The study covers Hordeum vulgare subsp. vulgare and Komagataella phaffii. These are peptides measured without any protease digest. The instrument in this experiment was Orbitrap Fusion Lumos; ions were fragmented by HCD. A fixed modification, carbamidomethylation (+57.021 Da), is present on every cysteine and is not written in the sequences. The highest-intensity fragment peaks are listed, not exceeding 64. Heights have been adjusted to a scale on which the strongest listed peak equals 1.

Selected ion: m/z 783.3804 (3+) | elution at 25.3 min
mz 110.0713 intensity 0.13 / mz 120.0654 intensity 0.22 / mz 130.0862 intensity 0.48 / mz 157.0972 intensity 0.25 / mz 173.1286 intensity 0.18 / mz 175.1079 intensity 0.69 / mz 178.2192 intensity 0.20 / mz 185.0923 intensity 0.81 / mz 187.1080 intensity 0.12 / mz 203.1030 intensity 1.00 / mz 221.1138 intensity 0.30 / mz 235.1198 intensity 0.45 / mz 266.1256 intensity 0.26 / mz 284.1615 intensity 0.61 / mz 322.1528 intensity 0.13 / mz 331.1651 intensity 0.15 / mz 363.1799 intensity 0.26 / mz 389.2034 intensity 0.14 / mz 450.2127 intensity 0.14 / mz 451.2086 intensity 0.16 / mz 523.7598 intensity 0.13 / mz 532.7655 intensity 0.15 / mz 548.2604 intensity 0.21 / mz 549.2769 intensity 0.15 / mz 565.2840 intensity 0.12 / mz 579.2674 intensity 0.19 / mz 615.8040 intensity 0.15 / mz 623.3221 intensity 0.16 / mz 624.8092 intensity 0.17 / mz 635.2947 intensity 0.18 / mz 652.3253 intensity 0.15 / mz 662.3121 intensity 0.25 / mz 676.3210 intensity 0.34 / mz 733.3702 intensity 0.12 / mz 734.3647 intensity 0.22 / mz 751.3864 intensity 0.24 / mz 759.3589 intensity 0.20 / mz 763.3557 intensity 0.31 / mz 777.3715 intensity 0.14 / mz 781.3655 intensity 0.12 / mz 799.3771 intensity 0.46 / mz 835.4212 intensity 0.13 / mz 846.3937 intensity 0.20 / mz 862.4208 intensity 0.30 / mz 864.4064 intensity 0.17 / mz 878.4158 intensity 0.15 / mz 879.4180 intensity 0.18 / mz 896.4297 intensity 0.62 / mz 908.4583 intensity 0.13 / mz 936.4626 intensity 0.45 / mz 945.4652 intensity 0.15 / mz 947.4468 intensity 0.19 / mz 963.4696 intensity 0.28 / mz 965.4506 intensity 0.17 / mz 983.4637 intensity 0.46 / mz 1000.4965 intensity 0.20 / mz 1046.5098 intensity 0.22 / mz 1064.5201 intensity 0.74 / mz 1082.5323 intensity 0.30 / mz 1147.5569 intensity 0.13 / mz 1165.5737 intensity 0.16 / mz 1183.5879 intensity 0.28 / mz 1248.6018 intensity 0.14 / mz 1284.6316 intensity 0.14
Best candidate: TTVSPHQGQQTTVSPHQGQQTT, 0.99
Mods: none | Molecular formula: C96H154N32O37 | Calculated monoisotopic mass: 2347.1153 Da | Intensity explained: 74% | Backbone bonds with an ion: 15 of 21 | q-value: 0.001 | Neutral mass: 2347.119 Da | Order not shown by the fragments: V3-S4, P5-H6, G8-Q9, Q17-Q19
Ion assignments:
- b2, 203.1030
- b2-H2O, 185.0923
- b10, 1064.5201
- a2, 175.1079
- y8, 896.4297
- b3-H2O, 284.1615
- y7, 799.3771
- y9, 983.4637
- internal PH, 235.1198
- b9, 936.4626
- internal PHQGQQ, 676.3210
- y2, 221.1138
- y10, 1082.5323
- y11, 1183.5879
- internal HQ, 266.1256
- internal PHQ, 363.1799
- y6, 662.3121
- b7, 751.3864
- y1, 120.0654
- b10-H2O, 1046.5098
- b7-NH3, 734.3647
- internal PHQGQ, 548.2604
- b19²⁺, 1000.4965
- b12-H2O²⁺, 624.8092
- y9-H2O, 965.4506
- internal HQGQ, 451.2086
- b6, 623.3221
- b11, 1165.5737
- y3-H2O, 331.1651
- b10²⁺, 532.7655
- y8-H2O, 878.4158
- internal SPHQ, 450.2127
- y12, 1284.6316
- b12-H2O, 1248.6018
- b4, 389.2034
- precursor-H2O³⁺, 777.3715
- imm H, 110.0713
- internal SPH, 322.1528
- b10-H2O²⁺, 523.7598
- b11-H2O, 1147.5569
- y7-H2O, 781.3655
- b7-H2O, 733.3702
- internal VS, 187.1080